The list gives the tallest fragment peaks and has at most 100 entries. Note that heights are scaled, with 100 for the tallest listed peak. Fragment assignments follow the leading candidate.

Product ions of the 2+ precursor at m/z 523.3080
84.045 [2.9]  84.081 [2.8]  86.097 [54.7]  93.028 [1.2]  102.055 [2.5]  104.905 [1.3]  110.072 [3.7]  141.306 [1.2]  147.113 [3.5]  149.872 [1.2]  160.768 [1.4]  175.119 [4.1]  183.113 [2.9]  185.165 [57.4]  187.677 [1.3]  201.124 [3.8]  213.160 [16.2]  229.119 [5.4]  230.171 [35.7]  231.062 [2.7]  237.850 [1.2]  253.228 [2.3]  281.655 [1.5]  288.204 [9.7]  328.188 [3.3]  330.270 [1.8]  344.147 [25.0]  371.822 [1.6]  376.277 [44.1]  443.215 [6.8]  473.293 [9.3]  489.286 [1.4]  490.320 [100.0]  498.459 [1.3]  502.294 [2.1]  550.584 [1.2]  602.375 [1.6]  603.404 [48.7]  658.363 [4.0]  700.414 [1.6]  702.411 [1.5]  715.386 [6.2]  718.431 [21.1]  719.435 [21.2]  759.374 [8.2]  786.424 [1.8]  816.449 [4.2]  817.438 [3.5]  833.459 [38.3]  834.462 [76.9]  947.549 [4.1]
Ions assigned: 490.320 [y2]; 185.165 [a2]; 86.097 [L/I immonium]; 603.404 [y3]; 376.277 [y1]; 833.459 [y5]; 230.171 [intact tag]; 344.147 [internal-LDD]; 718.431 [y4]; 213.160 [b2]; 473.293 [y2-17]; 443.215 [b4]; 229.119 [internal-LD]; 201.124 [internal-LD-28]; 328.188 [b3]; 231.062 [internal-DD]
Proposed peptide: VLDDLNK[TMT6plex], probability 0.98
Elemental formula: C43[13C]4H81N10[15N]O15
Calculated monoisotopic mass: 1044.6018 Da
Precursor mass error: -0.4 ppm
Backbone bonds with an ion: 5 of 6
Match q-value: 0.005
From protein: Estradiol 17 beta-dehydrogenase 5 (Akr1c6, P70694)
Position in protein: 295-301
Neutral mass: 1044.601 Da
Residues the ladder does not order: V1-L2

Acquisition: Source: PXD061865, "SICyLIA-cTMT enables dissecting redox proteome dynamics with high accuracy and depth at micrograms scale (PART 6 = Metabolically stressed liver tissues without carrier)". Organism of origin: Mus musculus. Sample conditions: strain: C57BL/6J background; material: liver; tmt channels: wild type and ob/ob mouse livers. Protease for the digest: trypsin. Acquired on Orbitrap Fusion Lumos. Multiply charged fragments may be listed at their singly charged m/z, since the data were charge-deconvoluted.